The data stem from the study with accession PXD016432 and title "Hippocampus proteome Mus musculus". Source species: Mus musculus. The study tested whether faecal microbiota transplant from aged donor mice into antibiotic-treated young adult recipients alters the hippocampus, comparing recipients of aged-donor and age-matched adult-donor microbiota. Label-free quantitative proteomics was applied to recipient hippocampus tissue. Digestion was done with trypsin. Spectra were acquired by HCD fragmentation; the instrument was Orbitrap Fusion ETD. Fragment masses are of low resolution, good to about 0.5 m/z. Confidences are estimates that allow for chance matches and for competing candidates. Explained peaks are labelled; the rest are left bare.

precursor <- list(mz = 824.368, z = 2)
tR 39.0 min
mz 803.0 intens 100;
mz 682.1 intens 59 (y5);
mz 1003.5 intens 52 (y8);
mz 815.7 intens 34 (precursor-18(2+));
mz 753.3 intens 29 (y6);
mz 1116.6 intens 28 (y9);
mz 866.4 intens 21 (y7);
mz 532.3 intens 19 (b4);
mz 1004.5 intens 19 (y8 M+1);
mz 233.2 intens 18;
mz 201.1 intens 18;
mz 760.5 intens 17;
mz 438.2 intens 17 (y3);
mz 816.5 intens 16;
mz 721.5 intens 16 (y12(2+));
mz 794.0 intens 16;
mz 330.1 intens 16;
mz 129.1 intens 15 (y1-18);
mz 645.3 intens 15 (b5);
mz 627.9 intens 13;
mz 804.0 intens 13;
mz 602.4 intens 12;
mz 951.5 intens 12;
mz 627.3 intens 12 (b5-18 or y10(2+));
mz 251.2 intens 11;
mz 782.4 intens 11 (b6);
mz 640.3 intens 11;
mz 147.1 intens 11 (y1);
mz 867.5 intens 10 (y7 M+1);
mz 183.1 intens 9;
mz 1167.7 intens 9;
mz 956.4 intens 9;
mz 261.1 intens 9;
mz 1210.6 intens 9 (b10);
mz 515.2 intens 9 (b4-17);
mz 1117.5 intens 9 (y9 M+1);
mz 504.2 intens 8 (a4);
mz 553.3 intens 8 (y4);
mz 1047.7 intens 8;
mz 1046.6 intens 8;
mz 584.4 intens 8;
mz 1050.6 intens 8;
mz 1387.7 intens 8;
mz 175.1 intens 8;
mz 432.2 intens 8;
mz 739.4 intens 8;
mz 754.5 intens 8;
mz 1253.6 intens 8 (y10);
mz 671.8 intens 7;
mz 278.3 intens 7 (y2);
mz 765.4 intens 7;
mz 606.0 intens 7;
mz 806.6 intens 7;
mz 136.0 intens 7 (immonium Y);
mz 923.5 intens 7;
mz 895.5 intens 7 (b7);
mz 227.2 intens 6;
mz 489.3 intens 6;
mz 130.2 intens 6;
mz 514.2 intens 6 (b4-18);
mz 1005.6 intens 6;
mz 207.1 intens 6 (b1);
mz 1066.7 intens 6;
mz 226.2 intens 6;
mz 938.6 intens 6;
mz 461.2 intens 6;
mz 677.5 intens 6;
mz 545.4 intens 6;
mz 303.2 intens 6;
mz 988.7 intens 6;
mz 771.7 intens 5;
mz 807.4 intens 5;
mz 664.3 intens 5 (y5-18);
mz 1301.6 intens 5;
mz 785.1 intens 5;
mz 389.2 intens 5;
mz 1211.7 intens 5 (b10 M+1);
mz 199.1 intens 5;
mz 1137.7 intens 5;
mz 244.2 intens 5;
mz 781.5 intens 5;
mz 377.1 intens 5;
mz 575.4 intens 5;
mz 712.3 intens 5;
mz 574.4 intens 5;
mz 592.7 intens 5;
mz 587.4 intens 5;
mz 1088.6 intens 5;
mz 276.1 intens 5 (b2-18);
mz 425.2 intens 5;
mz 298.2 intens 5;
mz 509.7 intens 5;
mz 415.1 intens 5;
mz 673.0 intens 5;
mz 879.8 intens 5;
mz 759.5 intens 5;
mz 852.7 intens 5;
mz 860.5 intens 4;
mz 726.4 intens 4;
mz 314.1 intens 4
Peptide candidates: {"[Carbamyl]-YSTHLHLAEDC[Carbamidomethyl]MK": 0.85}
PTMs: carbamylation on the N-terminus and carbamidomethylation on C11
Cleavages seen: 11 of 12
From protein: Syntaxin-binding protein 1 (Stxbp1, O08599)
Residues: 344-356
Species: Mus musculus